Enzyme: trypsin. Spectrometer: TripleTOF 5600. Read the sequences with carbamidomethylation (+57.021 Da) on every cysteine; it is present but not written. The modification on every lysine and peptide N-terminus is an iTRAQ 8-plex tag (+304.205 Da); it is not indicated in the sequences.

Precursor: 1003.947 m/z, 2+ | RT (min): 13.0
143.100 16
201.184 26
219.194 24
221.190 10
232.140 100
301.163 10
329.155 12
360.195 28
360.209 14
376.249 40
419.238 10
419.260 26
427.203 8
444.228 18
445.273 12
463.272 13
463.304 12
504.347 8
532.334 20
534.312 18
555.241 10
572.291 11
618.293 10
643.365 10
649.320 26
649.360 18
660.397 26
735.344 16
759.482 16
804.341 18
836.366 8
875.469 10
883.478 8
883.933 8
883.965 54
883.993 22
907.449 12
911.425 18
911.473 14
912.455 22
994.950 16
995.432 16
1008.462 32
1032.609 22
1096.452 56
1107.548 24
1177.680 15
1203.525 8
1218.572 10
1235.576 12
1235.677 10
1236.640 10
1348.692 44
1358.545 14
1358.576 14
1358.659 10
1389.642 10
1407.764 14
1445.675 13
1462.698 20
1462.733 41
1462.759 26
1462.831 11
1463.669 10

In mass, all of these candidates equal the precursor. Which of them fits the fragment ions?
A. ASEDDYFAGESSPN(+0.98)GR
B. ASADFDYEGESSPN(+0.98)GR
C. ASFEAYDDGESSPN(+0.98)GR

B - ASADFDYEGESSPN(+0.98)GR. Matches (b and y ions) = 6 for A, 10 for B and 6 for C.

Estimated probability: 95%
Peak identities: 232.140: y_2 | 1096.452: y_10 | 376.249: b_1 | 804.341: y_8 | 911.425: b_6 | 444.228: y_4 | 534.312: b_3 | 994.950: parent-H2O++ | 995.432: parent-NH3++ | 1358.545: y_12 | 445.273: b_2-H2O | 329.155: y_3-H2O | 618.293: y_6 | 1203.525: b_8